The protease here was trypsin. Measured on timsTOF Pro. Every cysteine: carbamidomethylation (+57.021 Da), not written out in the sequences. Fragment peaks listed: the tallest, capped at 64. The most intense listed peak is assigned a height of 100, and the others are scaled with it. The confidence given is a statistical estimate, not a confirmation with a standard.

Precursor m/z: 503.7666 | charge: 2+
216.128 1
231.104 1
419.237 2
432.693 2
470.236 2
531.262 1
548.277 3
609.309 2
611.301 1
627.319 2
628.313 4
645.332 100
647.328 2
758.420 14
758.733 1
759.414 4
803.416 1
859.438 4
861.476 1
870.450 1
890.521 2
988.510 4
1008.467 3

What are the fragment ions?
y3 = 419.24, y4-NH3 = 531.26, y4 = 548.28, y5-H2O = 627.32, y5-NH3 = 628.31, y5 = 645.33, y6 = 758.42

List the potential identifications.
FTIPELMR
Estimated confidence: very strong
Competing matches: n/a

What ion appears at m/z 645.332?
For m/z 645.332, the assignment is y5: the last 5 residues (PELMR), charge 1+.

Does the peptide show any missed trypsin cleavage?
No missed cleavages.

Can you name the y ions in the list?
y3, y4, y5 and y6.

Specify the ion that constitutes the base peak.
Ion: y5. m/z: 645.332. Corresponds to the last 5 residues (PELMR), charge 1+.